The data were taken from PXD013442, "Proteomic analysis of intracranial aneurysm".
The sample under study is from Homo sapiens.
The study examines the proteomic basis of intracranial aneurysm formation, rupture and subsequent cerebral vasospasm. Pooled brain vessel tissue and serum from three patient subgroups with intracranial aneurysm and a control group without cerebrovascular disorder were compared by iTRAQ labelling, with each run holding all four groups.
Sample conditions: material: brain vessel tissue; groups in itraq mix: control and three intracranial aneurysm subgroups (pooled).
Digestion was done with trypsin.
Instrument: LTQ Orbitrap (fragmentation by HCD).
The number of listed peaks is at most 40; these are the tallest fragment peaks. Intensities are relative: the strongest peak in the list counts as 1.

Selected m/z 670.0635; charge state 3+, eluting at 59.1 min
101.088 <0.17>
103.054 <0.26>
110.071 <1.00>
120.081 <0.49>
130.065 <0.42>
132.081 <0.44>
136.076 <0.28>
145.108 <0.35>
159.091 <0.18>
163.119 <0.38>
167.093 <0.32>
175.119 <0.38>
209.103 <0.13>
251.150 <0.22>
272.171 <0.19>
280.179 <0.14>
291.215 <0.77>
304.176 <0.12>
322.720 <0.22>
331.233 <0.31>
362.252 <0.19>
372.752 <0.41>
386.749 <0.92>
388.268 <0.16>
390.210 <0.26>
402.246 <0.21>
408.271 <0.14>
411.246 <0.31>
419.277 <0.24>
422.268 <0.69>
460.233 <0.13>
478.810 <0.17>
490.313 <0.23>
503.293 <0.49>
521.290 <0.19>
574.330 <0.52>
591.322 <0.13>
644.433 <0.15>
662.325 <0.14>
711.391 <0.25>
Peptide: [+144.1021]-K[+144.1021]LNQALLDLHALGSAR (99%)
Modifications: an iTRAQ 4-plex tag on the N-terminus and an iTRAQ 4-plex tag on K1
Matched intensity: 43%
Source protein: Ferritin light chain (FTL, P02792)
Location: 106-121
Observed mass: 2007.169 Da
Stretches of unproven order: K1-N3, L7-L9, G13-A15
What each peak is:
101.088 <0.17> ?
103.054 <0.26> ?
110.071 <1.00> Imm-H
120.081 <0.49> ?
130.065 <0.42> ?
132.081 <0.44> ?
136.076 <0.28> ?
145.108 <0.35> intact tag
159.091 <0.18> ?
163.119 <0.38> ?
167.093 <0.32> ?
175.119 <0.38> y1
209.103 <0.13> ?
251.150 <0.22> ?
272.171 <0.19> ?
280.179 <0.14> ?
291.215 <0.77> ?
304.176 <0.12> ?
322.720 <0.22> b3++
331.233 <0.31> ?
362.252 <0.19> ?
372.752 <0.41> ?
386.749 <0.92> b4++
388.268 <0.16> ?
390.210 <0.26> y4
402.246 <0.21> ?
408.271 <0.14> ?
411.246 <0.31> ?
419.277 <0.24> ?
422.268 <0.69> b5++
460.233 <0.13> ?
478.810 <0.17> b6++
490.313 <0.23> ?
503.293 <0.49> y5
521.290 <0.19> ?
574.330 <0.52> y6
591.322 <0.13> ?
644.433 <0.15> b3
662.325 <0.14> ?
711.391 <0.25> y7